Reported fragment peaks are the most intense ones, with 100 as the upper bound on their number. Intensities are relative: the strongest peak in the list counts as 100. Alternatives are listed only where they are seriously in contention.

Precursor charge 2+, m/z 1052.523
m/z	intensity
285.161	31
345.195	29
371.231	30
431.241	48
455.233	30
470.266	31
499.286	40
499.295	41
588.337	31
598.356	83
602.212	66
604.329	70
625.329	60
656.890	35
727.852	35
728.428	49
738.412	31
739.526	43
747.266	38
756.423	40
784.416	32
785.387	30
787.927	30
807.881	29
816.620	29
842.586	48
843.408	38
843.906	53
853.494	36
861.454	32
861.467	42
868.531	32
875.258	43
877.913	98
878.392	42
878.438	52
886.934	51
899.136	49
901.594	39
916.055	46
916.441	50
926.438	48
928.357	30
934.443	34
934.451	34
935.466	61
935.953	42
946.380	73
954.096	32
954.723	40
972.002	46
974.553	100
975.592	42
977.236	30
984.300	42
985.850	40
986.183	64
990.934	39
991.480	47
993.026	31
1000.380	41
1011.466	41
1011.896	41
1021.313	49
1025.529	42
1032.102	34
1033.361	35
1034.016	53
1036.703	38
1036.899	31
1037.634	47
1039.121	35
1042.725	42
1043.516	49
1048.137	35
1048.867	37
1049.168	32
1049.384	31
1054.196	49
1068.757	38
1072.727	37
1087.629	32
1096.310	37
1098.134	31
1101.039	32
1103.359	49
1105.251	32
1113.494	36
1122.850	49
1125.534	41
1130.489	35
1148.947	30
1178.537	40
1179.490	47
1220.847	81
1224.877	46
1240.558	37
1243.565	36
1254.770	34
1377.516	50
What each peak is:
- 604.33: y6
- 861.47: y9
- 974.55: y10
- 1087.63: y11
- 602.21: b5
- 946.38: b9
- 1130.49: b11
- 1243.57: b12
- 928.36: b9-H2O
- 1000.38: b10-NH3
- 1043.52: parent-H2O²⁺
Assignment: NQEDDSGSLALLGTVQGSLLS
Posterior probability: 90%
Formula: C87H146N24O36
Calculated monoisotopic mass: 2103.0332 Da
Residues whose order the peaks leave open: N1-D5, S6-L9, G13-V15, Q16-S21

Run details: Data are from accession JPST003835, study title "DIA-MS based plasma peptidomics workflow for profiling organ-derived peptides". The biological material was derived from Mus musculus. Sample details: material: plasma; extract: endogenous peptide extract. Which protease was used? None; the peptides were measured undigested. Measurements were performed with timsTOF HT as the instrument.